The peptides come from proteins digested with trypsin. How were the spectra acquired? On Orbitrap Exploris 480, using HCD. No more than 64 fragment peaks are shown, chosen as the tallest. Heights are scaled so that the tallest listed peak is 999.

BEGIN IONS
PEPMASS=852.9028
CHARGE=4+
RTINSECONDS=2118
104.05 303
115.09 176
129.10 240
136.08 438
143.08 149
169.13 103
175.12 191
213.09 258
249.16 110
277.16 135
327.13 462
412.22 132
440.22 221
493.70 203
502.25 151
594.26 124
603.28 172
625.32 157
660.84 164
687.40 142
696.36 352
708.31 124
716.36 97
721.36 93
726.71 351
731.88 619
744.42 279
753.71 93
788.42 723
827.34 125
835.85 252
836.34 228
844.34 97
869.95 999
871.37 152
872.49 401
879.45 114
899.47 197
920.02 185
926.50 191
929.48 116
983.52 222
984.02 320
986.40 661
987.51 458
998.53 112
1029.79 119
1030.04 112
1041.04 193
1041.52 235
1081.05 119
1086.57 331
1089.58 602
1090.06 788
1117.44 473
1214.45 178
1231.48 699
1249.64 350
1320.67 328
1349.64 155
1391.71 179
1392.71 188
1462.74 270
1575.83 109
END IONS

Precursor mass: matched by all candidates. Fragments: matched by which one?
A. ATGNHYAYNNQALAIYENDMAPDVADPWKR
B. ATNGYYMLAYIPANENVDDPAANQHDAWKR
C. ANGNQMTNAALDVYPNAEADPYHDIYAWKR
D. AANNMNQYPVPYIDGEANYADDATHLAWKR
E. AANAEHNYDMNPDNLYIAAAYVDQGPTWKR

Final answer: E, AANAEHNYDMNPDNLYIAAAYVDQGPTWKR.

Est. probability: 0.99
Identified fragments:
104.05 Imm-M
115.09 a2
136.08 Imm-Y
143.08 b2
175.12 y1
213.09 internal PD
249.16 internal LY-CO
277.16 internal LY
327.13 internal NPD
440.22 internal PDNL
493.70 b9^2
594.26 b6
603.28 internal PDNLY
625.32 y10^2
660.84 y11^2
687.40 y5
696.36 y12^2
708.31 b7
716.36 internal PDNLYI
726.71 y19^3
731.88 y13^2
744.42 y6
788.42 y14^2
827.34 b15-NH3^2
835.85 b15^2
869.95 y15^2
871.37 b8
926.50 y16^2
983.52 y17^2
984.02 y17^2 isotope
986.40 b9
987.51 y8
1041.04 y18^2
1081.05 y19-NH3^2
1086.57 y9
1117.44 b10
1214.45 b11-NH3
1231.48 b11
1249.64 y10
1320.67 y11
1391.71 y12
1392.71 y12 isotope
1462.74 y13
1575.83 y14